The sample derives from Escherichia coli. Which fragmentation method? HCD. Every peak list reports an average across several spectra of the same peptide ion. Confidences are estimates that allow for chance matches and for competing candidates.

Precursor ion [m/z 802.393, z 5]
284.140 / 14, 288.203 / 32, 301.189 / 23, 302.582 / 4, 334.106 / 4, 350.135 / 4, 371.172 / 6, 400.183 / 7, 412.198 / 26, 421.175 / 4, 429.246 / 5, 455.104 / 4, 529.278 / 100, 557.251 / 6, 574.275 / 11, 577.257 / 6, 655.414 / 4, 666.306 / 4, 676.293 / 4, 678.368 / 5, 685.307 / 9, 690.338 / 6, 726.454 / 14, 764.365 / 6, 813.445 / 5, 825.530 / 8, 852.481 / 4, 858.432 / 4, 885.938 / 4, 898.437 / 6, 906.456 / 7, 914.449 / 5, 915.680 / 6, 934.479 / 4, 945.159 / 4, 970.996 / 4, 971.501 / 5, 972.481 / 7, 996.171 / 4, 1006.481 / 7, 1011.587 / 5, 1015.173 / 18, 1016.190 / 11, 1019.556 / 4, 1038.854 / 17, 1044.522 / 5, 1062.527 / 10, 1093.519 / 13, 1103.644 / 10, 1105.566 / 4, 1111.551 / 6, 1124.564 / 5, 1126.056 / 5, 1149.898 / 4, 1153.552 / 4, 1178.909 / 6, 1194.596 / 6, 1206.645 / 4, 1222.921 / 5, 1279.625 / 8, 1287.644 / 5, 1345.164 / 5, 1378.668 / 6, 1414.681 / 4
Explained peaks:
  288.203 y2
  813.445 y7
  678.368 y12^2
  885.938 y15^2
  970.996 y17^2
  1044.522 y18^2
  1126.056 y19^2
  1194.596 y20^2
  858.432 y22^3
  934.479 y24^3
  972.481 y25^3
  996.171 y26^3
  1015.173 y27^3
  1038.854 y28^3
  1062.527 y29^3
  1111.551 y30^3
  1149.898 y31^3
  676.293 b7
  1093.519 b12
  1178.909 b33^3
  334.106 int MSD
  350.135 int SDF
  400.183 int NIDG
  421.175 int SDFA
  971.501 y17^2 13C
Possible peptides:
1. TVAAMSDFAAGANIDGKHYFGINWDRDVATPEIADIR (secure, 99%)
Modified residues: none | Theoretical neutral mass: 4006.9272 Da | Matched intensity: 34% | Bonds covered: 18 of 36 | Order taken from the database: T1-S6, I14-D15, G16-K17, G21-I22, N23-D25, R26-T30, P31-I33, A34-D35, I36-R37